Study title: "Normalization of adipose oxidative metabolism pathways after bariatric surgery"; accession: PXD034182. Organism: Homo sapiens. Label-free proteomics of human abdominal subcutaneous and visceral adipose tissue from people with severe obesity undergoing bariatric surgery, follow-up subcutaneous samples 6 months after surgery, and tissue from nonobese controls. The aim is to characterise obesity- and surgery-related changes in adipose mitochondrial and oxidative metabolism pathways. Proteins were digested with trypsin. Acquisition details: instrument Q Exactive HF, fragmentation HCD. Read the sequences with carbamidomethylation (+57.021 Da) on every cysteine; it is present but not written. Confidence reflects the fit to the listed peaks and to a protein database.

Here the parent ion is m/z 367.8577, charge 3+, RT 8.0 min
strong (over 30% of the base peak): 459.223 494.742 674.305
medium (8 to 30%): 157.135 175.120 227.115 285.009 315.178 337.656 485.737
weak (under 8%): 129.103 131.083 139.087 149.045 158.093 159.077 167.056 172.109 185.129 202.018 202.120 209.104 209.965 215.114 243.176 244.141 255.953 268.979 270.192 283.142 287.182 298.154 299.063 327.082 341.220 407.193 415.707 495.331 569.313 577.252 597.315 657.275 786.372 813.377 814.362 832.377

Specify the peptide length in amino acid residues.
A total of 10 residues.

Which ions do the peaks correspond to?
175.120: y1 +R, 577.252: y5, 674.305: y6 +P, 337.656: y6++, 415.707: y7++ +R, 459.223: y8++ +S, 494.742: y9++ +A, 185.129: b2 +IA, 158.093: y1-NH3, 215.114: y2-NH3, 657.275: y6-NH3, 813.377: y7-NH3, 407.193: y7-NH3++, 485.737: y9-H2O++, 157.135: a2, 131.083: internal AS-CO, 159.077: internal AS, 244.141: internal SR, 283.142: internal PGQ, 315.178: internal ASR

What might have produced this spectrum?
IASRPGQCGR
Est. probability: 99%

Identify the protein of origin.
Small ribosomal subunit protein eS8 (RPS8, P62241), residues 175 to 184.

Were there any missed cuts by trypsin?
No, none.